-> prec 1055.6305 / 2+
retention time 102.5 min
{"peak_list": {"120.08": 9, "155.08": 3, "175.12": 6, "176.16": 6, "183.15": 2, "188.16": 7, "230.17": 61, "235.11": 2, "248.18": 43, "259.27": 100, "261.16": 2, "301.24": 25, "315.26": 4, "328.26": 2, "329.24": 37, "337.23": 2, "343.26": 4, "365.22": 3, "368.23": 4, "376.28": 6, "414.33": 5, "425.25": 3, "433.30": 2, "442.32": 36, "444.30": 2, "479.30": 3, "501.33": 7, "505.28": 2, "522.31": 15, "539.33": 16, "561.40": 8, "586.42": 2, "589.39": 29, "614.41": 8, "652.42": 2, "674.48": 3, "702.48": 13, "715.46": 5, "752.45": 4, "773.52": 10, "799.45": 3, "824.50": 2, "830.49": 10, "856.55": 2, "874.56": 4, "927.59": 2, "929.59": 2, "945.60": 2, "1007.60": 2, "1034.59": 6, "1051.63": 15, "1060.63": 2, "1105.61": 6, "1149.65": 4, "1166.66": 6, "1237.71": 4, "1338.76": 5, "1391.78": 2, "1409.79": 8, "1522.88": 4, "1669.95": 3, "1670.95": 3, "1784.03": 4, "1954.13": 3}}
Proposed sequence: (tmt)-VLFIATANNLATIPGPLR
Estimated confidence: secure, 99%
Modified residues: a TMT 6/10/11-plex tag on the N-terminus
Calculated mass: 2109.2513 Da
Error: -2.3 ppm
Explained intensity: 53%
Backbone bonds with an ion: 12 of 17
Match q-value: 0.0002
From protein: Lon protease 1 (lon1, P37945)
Residues: 464-481
Taxon: Bacillus subtilis
Peak annotations: 120.08 [immonium F]; 155.08 [int PG]; 175.12 [y1]; 230.17 [whole tag]; 261.16 [int LF]; 301.24 [a1]; 329.24 [b1]; 365.22 [int IPGP]; 368.23 [y3-17]; 414.33 [a2]; 425.25 [y4-17]; 442.32 [b2]; 522.31 [y5-17]; 539.33 [y5]; 561.40 [a3]; 589.39 [b3]; 652.42 [y6]; 674.48 [a4]; 702.48 [b4]; 773.52 [b5]; 824.50 [y8]; 856.55 [b6-18]; 874.56 [b6]; 927.59 [b7-18]; 945.60 [b7]; 1051.63 [y10]; 1391.78 [y14-17]

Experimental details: The specimen is from Bacillus subtilis PY79. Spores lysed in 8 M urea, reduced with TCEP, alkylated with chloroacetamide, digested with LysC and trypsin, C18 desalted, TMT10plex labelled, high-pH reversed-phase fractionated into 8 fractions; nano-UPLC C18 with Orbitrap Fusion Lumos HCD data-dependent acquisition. The sample: strain: PY79; material: mature spores; extract: high pH reversed-phase peptide fraction; fraction: 8. Protein digestion was performed with trypsin.